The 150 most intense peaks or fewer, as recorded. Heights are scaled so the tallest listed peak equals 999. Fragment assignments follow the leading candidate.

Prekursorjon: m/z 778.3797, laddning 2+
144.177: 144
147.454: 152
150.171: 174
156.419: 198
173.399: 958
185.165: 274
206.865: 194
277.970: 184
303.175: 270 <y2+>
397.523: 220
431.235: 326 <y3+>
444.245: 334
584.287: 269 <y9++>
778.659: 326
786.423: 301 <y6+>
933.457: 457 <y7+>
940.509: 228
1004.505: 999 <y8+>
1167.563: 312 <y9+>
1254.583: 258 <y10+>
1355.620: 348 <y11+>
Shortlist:
1. SLTSYAM[+15.9949]NQLQQR, probability 0.99
Chemical formula: C64H106N20O23S | Monoisotopic mass: 1554.7460 Da | Error: -0.8 ppm | Intensity explained: 51% | Bonds covered: 8 of 12 | Taxon: Ferrimicrobium acidiphilum | Observed mass: 1554.745 Da

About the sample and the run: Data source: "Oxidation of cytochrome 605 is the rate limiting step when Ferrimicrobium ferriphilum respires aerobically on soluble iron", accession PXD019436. Species sampled: Ferrimicrobium acidiphilum DSM 19497. The peptides come from proteins digested with trypsin. The measurements used Orbitrap Fusion as the mass spectrometer and HCD for fragmentation.